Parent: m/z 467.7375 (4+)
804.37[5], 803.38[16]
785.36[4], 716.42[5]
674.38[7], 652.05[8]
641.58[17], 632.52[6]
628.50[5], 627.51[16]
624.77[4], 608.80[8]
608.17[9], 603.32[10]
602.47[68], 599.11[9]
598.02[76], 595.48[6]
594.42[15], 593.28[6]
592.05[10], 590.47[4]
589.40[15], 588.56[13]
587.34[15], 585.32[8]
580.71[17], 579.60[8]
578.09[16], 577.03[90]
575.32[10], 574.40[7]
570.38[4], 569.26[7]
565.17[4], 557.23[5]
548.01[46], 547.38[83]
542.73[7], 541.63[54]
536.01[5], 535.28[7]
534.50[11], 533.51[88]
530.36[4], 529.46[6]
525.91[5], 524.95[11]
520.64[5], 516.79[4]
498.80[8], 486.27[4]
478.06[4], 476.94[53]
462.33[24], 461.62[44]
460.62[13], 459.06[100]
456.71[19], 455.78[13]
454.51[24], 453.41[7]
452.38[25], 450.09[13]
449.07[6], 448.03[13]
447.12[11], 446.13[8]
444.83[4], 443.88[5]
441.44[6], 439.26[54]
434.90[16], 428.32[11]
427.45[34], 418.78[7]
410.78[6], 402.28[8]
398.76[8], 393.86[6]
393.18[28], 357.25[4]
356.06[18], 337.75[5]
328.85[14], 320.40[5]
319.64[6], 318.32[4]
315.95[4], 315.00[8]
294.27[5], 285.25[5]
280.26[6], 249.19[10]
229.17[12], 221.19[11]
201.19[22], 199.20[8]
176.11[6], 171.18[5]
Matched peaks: 602.47 y5, 716.42 y6 +N, 427.45 y7^2 +H, 476.94 y8^2 +V, 533.51 y9^2 +I, 356.06 y9^3, 598.02 y10^2 +E, 641.58 y11^2 +S, 461.62 y12^3 +T, 547.38 y14^3 +KE, 229.17 b2 +DL, 486.27 b4 +KE, 587.34 b5 +T, 674.38 b6 +S, 803.38 b7 +E, 459.06 b8^2 +I, 577.03 b10^2 +VH, 201.19 a2, 585.32 y5-NH3 or y15^3, 603.32 y5 iso1, 804.37 b7 iso1
Possible peptides:
  DLKETSEIVHNGNHFK (0.99)
Theoretical neutral mass: 1866.9224 Da | Precursor mass error: -0.8 ppm | Bond coverage: 9 of 15 | Protein match: Fatty acid-binding protein, liver (FABP1, F6UL59) | Residues: 34-49 | Species: Equus caballus | Residues whose order the peaks leave open: D1-L2, K3-E4, G12-K16

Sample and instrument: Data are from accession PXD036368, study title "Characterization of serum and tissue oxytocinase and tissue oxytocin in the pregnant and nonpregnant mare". This one is from Equus caballus. Peptides were generated by digestion with trypsin. The peptides were measured on Orbitrap Fusion. Fragment m/z values are accurate only to about 0.5.